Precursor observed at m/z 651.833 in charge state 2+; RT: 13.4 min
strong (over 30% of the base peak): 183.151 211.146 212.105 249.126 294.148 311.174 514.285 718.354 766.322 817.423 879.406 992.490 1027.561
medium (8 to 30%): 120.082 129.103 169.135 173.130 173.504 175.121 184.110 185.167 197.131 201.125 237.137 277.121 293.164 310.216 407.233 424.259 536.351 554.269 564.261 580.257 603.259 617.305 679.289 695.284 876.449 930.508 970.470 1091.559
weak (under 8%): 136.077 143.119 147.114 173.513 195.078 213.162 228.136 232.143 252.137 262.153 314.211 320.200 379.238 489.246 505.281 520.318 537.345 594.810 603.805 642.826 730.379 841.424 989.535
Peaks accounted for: 169.135 int PV-CO | 173.130 int LS-CO | 175.121 y1 | 184.110 a2 | 185.167 int VI-CO | 195.078 b2-NH3 | 197.131 int PV | 201.125 int LS | 212.105 b2 | 213.162 int VI | 262.153 y2 | 293.164 b3-H2O | 294.148 b3-NH3 | 310.216 int PVI | 311.174 b3 | 314.211 int ILS | 407.233 b4-NH3 | 424.259 b4 | 520.318 b5-NH3 | 537.345 b5 | 564.261 y5 | 594.810 y11++ | 642.826 parent-H2O++ | 679.289 y6 | 766.322 y7 | 879.406 y8 | 970.470 b9 | 992.490 y9 | 1091.559 y10
Peptide: NPVILSDAC[Carbamidomethyl]ASR, firm, 99%
Modified residues: carbamidomethylation on C9; Matched intensity: 51%; Cleavages seen: 10 of 11; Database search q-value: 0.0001; Protein's organism: Saccharomyces cerevisiae; Neutral mass: 1301.651 Da; Order taken from the database: A8-C9
Probable second peptide in the scan: FEPIVTQQEGR, charge 2, m/z 652.34; its peaks: 232.143 y2 | 277.121 b2 | 489.246 y4 | 617.305 y5 | 718.354 y6 | 817.423 y7 | 930.508 y8 | 1027.561 y9

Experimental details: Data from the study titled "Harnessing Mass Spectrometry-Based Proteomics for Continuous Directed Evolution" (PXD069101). Material from Saccharomyces cerevisiae was analysed. Conditions of this sample: method: nano C18 LC, Orbitrap Fusion DDA, label-free. Protein digestion was performed with trypsin. Ion dissociation was performed by HCD.